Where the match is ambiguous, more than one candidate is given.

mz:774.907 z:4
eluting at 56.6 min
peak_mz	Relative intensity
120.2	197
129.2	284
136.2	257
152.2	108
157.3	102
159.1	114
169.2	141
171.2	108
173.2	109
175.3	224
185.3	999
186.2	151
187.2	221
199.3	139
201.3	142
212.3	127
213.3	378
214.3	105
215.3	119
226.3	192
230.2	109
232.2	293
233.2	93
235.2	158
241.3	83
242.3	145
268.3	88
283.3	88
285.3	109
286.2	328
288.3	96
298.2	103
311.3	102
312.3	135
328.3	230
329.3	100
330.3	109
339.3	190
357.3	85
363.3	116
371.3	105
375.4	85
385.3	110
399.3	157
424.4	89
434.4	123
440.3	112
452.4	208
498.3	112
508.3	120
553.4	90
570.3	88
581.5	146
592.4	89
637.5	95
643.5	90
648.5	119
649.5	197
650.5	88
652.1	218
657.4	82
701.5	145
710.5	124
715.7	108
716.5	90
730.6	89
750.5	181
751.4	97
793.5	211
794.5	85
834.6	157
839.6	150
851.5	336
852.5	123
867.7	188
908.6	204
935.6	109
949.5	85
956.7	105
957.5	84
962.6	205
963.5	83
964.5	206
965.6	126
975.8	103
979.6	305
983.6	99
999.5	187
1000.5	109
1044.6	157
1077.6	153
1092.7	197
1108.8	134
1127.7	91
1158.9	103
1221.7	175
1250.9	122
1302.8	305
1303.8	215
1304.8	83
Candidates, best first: {"LVDAVVNAVEHYNEIKPQLLTTGGTSDGR": "99%"}
PTMs: none
Formula: C134H218N38O46
Matched intensity: 36%
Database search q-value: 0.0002
Organism: Escherichia coli
Observed mass: 3095.599 Da
Order not fixed by the main ion series: L1-V2, N7-V9, E10-H11, Y12-K16, P17-Q18, G24-T25, S26-D27
Assigned peaks:
- 185.3: a2
- 213.3: b2
- 851.5: y9
- 1302.8: y13
- 232.2: y2
- 136.2: imm Y
- 328.3: b3
- 175.3: y1
- 652.1: y13^2+
- 1303.8: y13 iso1
- 964.5: y10
- 649.5: y7
- 750.5: y8
- 399.3: b4
- 1077.6: y11
- 1108.8: y20^2+
- 965.6: y10 iso1
- 434.4: y4
- 852.5: y9 iso1
- 1250.9: y23^2+
- 498.3: b5
- 330.3: y3-NH3
- 975.8: y18^2+
- 751.4: y8 iso1
- 592.4: y6
- 650.5: y7 iso1

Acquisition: The sample was sourced from Escherichia coli. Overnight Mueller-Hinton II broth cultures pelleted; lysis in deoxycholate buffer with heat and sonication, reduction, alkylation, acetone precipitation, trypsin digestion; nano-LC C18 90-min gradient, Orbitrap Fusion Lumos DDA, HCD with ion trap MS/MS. Recorded for this sample: material: cell pellet; medium: Mueller-Hinton II broth; time: overnight culture. The sample was digested using trypsin. Acquisition details: instrument Orbitrap Fusion Lumos, fragmentation HCD. Expect fragment mass errors of up to 0.5 m/z.